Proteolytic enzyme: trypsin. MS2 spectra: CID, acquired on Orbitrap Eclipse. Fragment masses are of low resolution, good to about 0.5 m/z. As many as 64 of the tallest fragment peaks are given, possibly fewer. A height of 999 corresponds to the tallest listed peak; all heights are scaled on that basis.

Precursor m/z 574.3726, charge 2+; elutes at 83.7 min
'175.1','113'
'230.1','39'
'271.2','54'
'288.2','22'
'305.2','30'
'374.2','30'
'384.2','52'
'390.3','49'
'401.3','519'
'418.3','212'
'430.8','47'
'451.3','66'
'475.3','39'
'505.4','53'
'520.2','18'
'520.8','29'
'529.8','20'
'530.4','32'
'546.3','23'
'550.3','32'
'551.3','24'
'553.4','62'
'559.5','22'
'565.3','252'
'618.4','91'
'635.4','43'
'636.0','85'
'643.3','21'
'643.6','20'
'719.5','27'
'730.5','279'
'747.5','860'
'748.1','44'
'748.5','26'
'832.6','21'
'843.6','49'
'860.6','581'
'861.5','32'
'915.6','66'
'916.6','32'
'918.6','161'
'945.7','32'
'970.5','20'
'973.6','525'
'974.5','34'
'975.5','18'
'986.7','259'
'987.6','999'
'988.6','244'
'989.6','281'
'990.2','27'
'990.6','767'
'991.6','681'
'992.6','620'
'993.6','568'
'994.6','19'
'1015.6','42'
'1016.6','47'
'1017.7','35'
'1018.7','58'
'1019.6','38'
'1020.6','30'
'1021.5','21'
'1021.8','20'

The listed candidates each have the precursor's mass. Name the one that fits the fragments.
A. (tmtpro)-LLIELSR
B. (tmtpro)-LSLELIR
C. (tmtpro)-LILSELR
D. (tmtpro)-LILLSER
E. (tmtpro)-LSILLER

Candidate B, (tmtpro)-LSLELIR.

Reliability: very strong, 99%
Ions assigned:
  175.1 y1+
  271.2 y2-NH3+
  288.2 y2+
  384.2 y3-NH3+
  390.3 a1+
  401.3 y3+
  418.3 b1+
  505.4 b2+
  530.4 y4+
  565.3 precursor-H2O++
  618.4 b3+
  719.5 a4+
  730.5 y6+
  747.5 b4+
  832.6 a5+
  860.6 b5+
  861.5 b5+ isotope
  973.6 b6+
  974.5 b6+ isotope